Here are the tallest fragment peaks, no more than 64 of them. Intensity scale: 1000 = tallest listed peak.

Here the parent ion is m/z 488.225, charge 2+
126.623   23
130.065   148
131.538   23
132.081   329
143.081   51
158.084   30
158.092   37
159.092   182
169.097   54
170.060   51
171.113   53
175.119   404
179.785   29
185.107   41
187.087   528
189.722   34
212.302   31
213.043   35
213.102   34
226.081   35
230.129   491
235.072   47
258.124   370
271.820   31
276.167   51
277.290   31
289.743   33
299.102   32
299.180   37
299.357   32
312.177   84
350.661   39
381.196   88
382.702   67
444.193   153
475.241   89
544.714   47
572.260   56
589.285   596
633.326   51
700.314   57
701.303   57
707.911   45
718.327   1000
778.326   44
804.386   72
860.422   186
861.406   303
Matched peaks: 175.12 y1+ +R; 312.18 y2+ +H; 475.24 y3+ +Y; 589.29 y4+ +N; 718.33 y5+ +E; 258.12 b2+ +AW; 158.09 y1-NH3+; 572.26 y4-NH3+; 700.31 y5-H2O+; 701.30 y5-NH3+; 350.66 y5-H2O++; 444.19 y6-NH3++; 230.13 a2+; 159.09 imm(W)
Best hit: AWENYHR (prob. 99%)
Modified residues: none | Protein's organism: Candidatus Thiodictyon | Order taken from the database: A1-W2

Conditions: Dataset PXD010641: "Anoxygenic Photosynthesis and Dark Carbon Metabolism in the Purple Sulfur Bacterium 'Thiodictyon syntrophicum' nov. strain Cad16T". The sample was sourced from Candidatus Thiodictyon syntrophicum str. Cad16. Cell pellets lysed in sodium deoxycholate, sonicated, digested with iST kit; nanoLC C18 column, Q Exactive DDA, label-free quantification with MaxQuant. Recorded for this sample: strain: Cad16T; genome: GCA_002813775.1; material: cells from in situ dialysis bag culture; medium: autotrophic Pfennig's medium II; setting: Lake Cadagno chemocline, in situ. Proteolysis was carried out with trypsin. For these measurements the instrument was Q Exactive and fragmentation was done by HCD.